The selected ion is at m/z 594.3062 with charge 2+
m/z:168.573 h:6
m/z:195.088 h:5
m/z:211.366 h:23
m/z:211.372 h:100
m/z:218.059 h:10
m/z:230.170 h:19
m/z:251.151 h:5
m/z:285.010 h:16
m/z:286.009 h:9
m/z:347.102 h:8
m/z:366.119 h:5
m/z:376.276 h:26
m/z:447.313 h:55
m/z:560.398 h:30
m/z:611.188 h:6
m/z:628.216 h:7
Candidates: {"C[Carbamidomethyl]GESGHLAK[TMT6plex]": "99%"}
Mods: carbamidomethylation on C1 and a TMT 6/10/11-plex tag on K9
Elemental formula: C46[13C]4H83N14[15N]O16S
Theoretical neutral mass: 1186.5967 Da
Error: +0.9 ppm
Share of listed intensity explained: 50%
Backbone bonds with an ion: 5 of 8
Neutral mass: 1186.598 Da
Ion assignments: 447.313 [y_2], 560.398 [y_3], 376.276 [y_1], 230.170 [tag ion], 218.059 [b_2], 347.102 [b_3], 628.216 [b_6], 195.088 [GH internal], 251.151 [HL internal]

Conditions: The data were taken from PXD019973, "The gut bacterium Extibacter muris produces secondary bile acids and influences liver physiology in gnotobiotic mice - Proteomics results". The sample comes from Mus musculus. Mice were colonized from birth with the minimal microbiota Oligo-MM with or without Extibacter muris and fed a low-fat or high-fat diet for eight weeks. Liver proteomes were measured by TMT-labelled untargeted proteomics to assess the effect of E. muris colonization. Conditions of this sample: material: liver. Cleaved with trypsin. The peptides were measured on Q Exactive HF.